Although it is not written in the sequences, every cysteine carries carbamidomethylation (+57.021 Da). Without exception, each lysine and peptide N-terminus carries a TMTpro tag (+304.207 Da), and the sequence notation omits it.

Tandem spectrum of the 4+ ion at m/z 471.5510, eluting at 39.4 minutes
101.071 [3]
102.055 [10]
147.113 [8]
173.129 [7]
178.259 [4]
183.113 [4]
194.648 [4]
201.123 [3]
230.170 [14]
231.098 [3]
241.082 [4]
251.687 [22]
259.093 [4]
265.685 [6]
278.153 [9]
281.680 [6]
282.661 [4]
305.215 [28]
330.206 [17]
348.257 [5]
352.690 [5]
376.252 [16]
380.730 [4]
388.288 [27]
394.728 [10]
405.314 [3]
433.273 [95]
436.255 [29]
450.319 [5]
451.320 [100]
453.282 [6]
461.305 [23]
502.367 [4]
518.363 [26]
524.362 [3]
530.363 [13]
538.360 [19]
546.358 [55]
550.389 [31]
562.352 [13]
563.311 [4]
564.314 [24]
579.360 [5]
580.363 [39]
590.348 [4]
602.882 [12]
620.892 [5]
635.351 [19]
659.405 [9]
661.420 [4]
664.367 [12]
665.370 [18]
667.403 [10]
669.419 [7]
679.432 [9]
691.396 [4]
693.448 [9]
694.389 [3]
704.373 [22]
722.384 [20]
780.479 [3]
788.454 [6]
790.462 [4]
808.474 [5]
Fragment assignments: y1 +K (451.320); y2 +V (550.389); y3 +E (679.432); y4 +E (808.474); y5^2 +K (620.892); y6^2 +P (669.419); b1 +A (376.252); b2 +G (433.273); b3 +I (546.358); b5^2 +PK (538.360); b6^2 +E (602.882); b7^2 +E (667.403); y3-18 (661.420); y4-18 (790.462); a1 (348.257); a3 (518.363); int. EE-28 (231.098); int. EE-18 (241.082); int. EE (259.093); int. PK-28 (502.367); int. PK (530.363); int. KE (562.352); int. PKE (659.405); int. KEE (691.396); imm. E (102.055); cleaved tag (305.215)
Candidate sequences: {"AGIPKEEVK": 0.99}
Molecular formula: C67[13C]21H150N14[15N]6O23
Error: +2.1 ppm
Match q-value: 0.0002
From protein: Acetyl-CoA acetyltransferase, mitochondrial (Acat1, Q8QZT1)
Protein positions: 76-84
Taxon: Mus musculus
Measured neutral mass: 1882.175 Da
Order taken from the database: none
Looks chimeric with: MQASIEK/3 at m/z 472.28, with b2 (564.314); y2 (580.363); b3 (635.351); y3 (693.448); b4 (722.384); y4 (780.479)

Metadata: Origin (species): Mus musculus. Sample details: material: heart. The digest was prepared with trypsin. Mass spectrometer: Orbitrap Fusion Lumos. Fragmentation method: HCD.